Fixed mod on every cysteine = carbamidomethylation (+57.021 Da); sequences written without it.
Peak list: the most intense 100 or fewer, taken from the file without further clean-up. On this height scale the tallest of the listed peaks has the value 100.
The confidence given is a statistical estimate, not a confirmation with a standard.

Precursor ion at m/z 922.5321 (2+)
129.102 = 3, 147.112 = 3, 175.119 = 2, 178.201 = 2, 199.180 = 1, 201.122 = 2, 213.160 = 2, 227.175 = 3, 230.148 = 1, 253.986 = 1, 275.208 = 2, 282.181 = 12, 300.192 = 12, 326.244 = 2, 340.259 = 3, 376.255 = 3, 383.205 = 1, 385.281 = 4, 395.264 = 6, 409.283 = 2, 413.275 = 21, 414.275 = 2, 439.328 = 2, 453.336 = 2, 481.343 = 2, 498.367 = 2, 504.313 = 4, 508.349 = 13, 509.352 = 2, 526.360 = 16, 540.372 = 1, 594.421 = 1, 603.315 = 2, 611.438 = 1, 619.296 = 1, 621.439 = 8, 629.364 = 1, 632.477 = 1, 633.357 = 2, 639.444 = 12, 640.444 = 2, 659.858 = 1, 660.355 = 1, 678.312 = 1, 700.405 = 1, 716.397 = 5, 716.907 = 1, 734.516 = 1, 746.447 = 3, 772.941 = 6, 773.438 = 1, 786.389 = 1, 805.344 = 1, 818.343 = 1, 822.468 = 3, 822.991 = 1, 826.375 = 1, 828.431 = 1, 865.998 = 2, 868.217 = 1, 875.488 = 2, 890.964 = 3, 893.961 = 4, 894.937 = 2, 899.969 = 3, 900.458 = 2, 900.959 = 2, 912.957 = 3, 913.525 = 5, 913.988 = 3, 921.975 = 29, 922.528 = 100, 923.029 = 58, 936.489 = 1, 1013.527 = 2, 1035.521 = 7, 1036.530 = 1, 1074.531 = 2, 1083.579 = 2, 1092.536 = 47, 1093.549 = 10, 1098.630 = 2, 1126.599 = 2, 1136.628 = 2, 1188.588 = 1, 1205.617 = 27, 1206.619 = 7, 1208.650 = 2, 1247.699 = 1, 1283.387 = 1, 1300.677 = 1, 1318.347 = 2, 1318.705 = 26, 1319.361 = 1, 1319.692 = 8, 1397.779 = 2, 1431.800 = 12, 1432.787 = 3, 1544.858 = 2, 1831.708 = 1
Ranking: {"ISVLILLGCELEQTKK": "99%"}
Elemental formula: C82H146N20O25S
Precursor mass error: +0.4 ppm
Explained intensity: 81%
Bond coverage: 15 of 15
Observed mass: 1843.050 Da
Order not shown by the fragments: none
Marked peaks: 147.112 is y1 +K, 275.208 is y2 +K, 376.255 is y3 +T, 504.313 is y4 +Q, 633.357 is y5 +E, 746.447 is y6 +L, 875.488 is y7 +E, 1035.521 is y8 +C, 1092.536 is y9 +G, 1205.617 is y10 +L, 603.315 is y10^2, 1318.705 is y11 +L, 659.858 is y11^2, 1431.800 is y12 +I, 716.397 is y12^2, 1544.858 is y13 +L, 772.941 is y13^2, 822.468 is y14^2 +V, 865.998 is y15^2 +S, 201.122 is b2 +IS, 300.192 is b3 +V, 413.275 is b4 +L, 526.360 is b5 +I, 639.444 is b6 +L, 1098.630 is b10, 129.102 is y1-18, 1074.531 is y9-18, 1188.588 is y10-17, 1300.677 is y11-18, 282.181 is b3-18, 395.264 is b4-18, 508.349 is b5-18, 621.439 is b6-18, 734.516 is b7-18, 385.281 is a4, 498.367 is a5, 913.525 is parent-18^2, 922.528 is parent^2, 199.180 is internal-LI-28, 213.160 is internal-VL, 227.175 is internal-LI, 230.148 is internal-TK, 326.244 is internal-VLI, 340.259 is internal-LIL, 439.328 is internal-VLIL, 414.275 is b4 iso1, 509.352 is b5-18 iso1, 640.444 is b6 iso1, 660.355 is y11^2 iso1, 773.438 is y13^2 iso1, 923.029 is parent^2 iso1, 1036.530 is y8 iso1, 1093.549 is y9 iso1, 1206.619 is y10 iso1

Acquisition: Fragmentation | HCD. Sample: chemically synthesised peptides.